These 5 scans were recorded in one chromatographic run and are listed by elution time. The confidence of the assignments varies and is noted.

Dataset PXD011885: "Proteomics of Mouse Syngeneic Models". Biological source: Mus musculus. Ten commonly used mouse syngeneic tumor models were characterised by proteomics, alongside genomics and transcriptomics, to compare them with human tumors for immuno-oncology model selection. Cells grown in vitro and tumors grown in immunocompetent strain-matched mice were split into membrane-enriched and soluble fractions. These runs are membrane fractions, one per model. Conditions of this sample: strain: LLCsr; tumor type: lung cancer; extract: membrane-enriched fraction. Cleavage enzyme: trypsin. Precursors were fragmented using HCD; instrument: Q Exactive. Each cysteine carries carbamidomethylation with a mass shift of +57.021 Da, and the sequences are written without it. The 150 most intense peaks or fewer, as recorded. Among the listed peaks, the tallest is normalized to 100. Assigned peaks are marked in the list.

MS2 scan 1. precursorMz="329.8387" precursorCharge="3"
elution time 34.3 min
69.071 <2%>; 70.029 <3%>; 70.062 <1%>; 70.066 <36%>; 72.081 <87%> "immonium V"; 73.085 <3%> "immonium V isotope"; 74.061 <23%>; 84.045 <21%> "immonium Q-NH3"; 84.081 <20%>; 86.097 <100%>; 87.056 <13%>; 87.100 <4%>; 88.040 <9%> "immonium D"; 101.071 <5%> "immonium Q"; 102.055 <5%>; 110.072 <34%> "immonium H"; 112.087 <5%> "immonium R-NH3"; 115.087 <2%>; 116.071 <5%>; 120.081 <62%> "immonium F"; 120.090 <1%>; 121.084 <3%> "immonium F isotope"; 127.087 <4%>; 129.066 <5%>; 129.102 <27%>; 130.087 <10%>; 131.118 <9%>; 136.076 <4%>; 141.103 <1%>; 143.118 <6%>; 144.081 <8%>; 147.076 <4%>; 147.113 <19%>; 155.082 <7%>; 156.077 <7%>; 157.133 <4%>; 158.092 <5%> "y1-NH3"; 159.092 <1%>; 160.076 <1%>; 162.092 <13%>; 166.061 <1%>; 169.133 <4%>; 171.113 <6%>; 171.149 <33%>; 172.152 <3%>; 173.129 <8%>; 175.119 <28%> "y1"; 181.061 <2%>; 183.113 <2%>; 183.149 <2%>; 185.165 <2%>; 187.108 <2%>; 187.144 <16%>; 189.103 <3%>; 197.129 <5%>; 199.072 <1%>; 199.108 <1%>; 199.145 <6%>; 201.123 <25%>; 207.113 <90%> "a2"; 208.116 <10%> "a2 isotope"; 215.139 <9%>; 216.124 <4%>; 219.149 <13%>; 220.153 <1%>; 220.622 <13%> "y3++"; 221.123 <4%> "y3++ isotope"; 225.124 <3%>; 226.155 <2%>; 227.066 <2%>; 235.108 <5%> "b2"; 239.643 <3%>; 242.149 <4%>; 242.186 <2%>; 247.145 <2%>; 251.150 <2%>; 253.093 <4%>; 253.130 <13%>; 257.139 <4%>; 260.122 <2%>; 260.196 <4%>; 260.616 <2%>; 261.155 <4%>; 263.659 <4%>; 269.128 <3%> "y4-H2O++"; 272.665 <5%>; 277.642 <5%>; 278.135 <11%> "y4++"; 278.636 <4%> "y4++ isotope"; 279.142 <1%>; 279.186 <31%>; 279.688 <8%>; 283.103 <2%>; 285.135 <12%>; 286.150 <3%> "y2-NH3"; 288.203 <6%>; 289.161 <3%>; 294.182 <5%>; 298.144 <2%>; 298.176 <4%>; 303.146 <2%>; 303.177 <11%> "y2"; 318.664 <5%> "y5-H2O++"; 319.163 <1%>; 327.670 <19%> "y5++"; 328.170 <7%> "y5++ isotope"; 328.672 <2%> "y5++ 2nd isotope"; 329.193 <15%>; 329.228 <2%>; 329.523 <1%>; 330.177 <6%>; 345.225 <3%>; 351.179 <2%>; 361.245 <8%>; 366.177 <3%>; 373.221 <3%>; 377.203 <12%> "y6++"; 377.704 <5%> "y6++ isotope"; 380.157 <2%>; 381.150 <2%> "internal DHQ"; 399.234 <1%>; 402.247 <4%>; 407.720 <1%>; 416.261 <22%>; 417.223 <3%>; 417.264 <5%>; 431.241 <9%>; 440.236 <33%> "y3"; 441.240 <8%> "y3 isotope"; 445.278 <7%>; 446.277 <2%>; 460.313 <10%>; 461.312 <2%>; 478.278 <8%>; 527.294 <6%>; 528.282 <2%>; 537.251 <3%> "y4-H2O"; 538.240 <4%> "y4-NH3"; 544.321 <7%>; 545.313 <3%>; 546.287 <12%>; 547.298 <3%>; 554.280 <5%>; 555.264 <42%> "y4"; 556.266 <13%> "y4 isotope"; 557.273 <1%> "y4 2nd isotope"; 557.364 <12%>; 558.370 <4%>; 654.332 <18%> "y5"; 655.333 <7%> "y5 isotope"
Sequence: SFVVDHQR
Assignment confidence: 0.99
Backbone bonds with an ion: 6 of 7
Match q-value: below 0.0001

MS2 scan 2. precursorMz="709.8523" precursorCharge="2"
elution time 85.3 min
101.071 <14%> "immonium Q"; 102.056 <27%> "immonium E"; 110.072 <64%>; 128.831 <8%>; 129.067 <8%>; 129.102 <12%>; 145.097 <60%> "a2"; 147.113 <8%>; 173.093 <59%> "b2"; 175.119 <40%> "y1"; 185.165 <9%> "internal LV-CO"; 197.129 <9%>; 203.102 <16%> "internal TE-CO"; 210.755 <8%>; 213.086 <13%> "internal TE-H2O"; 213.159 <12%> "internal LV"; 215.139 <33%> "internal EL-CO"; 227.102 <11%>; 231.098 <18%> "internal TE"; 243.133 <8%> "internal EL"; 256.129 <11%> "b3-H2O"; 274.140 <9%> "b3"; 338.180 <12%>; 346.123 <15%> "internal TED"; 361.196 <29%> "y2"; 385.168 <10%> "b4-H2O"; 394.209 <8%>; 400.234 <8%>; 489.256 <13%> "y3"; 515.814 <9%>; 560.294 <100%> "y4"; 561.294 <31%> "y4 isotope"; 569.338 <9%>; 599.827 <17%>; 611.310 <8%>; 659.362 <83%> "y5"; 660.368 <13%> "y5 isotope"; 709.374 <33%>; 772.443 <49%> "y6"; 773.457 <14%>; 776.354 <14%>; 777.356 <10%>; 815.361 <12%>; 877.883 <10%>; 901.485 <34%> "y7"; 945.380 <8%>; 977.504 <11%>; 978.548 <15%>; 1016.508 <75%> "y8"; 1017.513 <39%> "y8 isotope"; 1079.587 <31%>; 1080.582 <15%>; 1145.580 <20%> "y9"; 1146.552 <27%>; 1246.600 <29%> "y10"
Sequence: TATEDELVAQWR
Assignment confidence: 0.99
Backbone bonds with an ion: 10 of 11
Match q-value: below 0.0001

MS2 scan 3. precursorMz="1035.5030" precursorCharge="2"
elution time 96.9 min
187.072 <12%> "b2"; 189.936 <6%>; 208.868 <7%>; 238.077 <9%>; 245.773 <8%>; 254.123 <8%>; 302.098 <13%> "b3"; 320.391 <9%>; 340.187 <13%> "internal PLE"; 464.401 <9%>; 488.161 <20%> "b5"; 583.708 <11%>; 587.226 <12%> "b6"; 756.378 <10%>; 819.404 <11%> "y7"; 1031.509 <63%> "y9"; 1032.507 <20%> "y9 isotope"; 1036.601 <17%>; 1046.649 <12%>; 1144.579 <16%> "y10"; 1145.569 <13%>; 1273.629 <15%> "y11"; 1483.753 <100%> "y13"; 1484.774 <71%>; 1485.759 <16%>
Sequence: DADGEVPLEIPDNQLSTEK
Assignment confidence: 0.90
Backbone bonds with an ion: 8 of 18
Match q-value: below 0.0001

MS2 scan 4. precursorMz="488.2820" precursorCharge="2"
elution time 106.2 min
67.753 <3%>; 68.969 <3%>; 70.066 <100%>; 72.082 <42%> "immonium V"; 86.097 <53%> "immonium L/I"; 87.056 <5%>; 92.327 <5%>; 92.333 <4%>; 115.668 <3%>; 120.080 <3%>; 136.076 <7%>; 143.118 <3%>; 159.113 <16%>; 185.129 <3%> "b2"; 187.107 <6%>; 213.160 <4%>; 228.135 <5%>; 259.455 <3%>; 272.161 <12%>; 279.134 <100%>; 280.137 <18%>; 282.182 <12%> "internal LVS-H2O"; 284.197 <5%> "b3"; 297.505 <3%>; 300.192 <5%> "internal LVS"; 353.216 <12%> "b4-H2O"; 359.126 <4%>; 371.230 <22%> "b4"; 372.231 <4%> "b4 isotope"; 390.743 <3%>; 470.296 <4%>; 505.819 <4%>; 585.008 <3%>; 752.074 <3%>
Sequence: ALVSMDIVK
Assignment confidence: 0.80

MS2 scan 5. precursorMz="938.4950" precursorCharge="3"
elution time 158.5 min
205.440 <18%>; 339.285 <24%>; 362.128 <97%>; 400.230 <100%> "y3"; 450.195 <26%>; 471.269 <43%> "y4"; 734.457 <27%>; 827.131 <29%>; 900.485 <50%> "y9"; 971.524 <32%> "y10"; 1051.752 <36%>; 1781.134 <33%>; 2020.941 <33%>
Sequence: FLNPAVVAPDAFDIVAMAAGSTLAAPQR
Assignment confidence: 0.60